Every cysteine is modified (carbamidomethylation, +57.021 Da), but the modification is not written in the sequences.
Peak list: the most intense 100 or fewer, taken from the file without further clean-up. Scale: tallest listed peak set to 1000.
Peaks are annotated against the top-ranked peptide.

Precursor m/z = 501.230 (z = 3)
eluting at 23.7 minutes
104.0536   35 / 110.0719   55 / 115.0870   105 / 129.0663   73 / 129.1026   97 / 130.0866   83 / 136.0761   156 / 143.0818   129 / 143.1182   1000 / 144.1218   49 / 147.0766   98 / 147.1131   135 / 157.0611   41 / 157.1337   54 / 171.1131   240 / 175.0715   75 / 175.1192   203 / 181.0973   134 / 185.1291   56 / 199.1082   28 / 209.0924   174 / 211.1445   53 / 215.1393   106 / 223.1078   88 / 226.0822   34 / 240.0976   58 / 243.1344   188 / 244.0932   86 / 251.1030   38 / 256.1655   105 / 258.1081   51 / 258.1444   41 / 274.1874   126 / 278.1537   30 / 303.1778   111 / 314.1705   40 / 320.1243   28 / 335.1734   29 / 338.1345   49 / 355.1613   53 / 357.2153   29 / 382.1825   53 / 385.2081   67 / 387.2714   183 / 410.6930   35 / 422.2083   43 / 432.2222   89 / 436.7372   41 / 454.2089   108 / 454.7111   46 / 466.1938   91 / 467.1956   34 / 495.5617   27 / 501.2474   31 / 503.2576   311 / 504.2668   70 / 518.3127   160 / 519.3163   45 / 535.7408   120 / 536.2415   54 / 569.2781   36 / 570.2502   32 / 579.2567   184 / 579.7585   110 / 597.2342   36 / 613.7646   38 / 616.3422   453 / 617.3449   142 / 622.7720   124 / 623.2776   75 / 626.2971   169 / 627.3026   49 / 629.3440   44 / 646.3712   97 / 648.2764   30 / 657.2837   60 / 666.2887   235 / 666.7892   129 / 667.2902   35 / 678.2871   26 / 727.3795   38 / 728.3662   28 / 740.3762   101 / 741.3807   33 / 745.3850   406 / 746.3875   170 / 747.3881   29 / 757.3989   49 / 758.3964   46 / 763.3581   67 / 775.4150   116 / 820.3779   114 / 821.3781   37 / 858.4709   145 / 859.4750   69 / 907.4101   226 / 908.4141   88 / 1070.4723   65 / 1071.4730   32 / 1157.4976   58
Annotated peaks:
y1: 147.1131
y2: 278.1537
y3: 335.1734
y4: 422.2083
y5: 569.2781
y6: 626.2971
y7: 763.3581
y7²⁺: 382.1825
y8: 820.3779
y8²⁺: 410.6930
y9: 907.4101
y9²⁺: 454.2089
y10: 1070.4723
y10²⁺: 535.7408
y11: 1157.4976
y11²⁺: 579.2567
y12²⁺: 622.7720
y13²⁺: 666.2887
b2: 171.1131
b3: 258.1444
b14²⁺: 678.2871
y1-H2O: 129.1026
y1-NH3: 130.0866
y11-H2O²⁺: 570.2502
y12-H2O²⁺: 613.7646
y13-H2O²⁺: 657.2837
a2: 143.1182
int SS-CO: 147.0766
int SS-H2O: 157.0611
int SS: 175.0715
int SY-CO: 223.1078
int SY: 251.1030
int SSY-H2O: 320.1243
int SSY: 338.1345
imm. M: 104.0536
imm. H: 110.0719
imm. Y: 136.0761
a2+i: 144.1218
y9²⁺+i: 454.7111
y10²⁺+i: 536.2415
y11²⁺+i: 579.7585
y12²⁺+i: 623.2776
y6+i: 627.3026
y13²⁺+i: 666.7892
y13²⁺+2i: 667.2902
y8+i: 821.3781
y9+i: 908.4141
y10+i: 1071.4730
Ranking:
  GLSSSYSGHGFSGMK | 99%
PTMs: none | Elemental formula: C64H96N18O22S | Cleavages seen: 13 of 14 | Protein's organism: Photorhabdus laumondii | Observed mass: 1500.668 Da | Stretches of unproven order: G1-L2
Looks chimeric with: AALELAEQR (2+, m/z 500.78): b2 143.0818, y1 175.1192, b3 256.1655, y2 303.1778, b4 385.2081, y3 432.2222, y4 503.2576, y5 616.3422, y6 745.3850, y7 858.4709

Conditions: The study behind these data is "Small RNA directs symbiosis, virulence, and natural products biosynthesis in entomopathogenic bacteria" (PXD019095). The analysed material came from Photorhabdus laumondii. The protease used was trypsin. The instrument in this experiment was Q Exactive.